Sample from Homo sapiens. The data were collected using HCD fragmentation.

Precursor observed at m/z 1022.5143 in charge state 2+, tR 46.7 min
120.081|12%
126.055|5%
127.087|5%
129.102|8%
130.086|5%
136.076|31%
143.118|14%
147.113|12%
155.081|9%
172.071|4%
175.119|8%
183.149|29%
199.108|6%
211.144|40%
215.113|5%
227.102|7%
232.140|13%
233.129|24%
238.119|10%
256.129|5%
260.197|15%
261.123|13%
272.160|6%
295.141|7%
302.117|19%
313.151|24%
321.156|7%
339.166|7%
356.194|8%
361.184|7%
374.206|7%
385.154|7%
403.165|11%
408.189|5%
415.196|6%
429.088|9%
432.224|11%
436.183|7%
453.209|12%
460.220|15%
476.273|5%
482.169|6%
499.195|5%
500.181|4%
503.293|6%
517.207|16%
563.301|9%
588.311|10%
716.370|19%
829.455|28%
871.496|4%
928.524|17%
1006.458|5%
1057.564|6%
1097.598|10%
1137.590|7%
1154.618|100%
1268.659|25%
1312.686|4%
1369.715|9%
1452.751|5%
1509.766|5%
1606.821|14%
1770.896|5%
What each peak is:
- 232.140: y2
- 361.184: y3
- 588.311: y5
- 716.370: y6
- 829.455: y7
- 928.524: y8
- 1057.564: y9
- 1154.618: y10
- 1268.659: y11
- 1369.715: y12
- 211.144: b2
- 374.206: b3
- 215.113: y2-NH3
- 1137.590: y10-NH3
- 1452.751: y13-CH4SO
- 1509.766: y14-CH4SO
- 1606.821: y15-CH4SO
- 356.194: b3-H2O
- 183.149: a2
- 127.087: internal-PG-CO
- 155.081: internal-PG
- 199.108: internal-PE-CO
- 227.102: internal-PE
- 233.129: internal-PY-CO
- 261.123: internal-PY
- 295.141: internal-TNP-H2O
- 302.117: internal-PGM(+15.99)
- 313.151: internal-TNP
- 403.165: internal-PGM(+15.99)T
- 415.196: internal-PYPG
- 517.207: internal-PGM(+15.99)TN
- 136.076: imm Y
ID: IPYPGM(+15.99)TNPEVIQNLERG
Probability correct: 99%
Modified residues: oxidation on M6
Formula: C89H142N24O29S
Theoretical neutral mass: 2043.0095 Da
Precursor mass error: +2.2 ppm
Bond coverage: 12 of 17
Precursor neutral mass: 2043.014 Da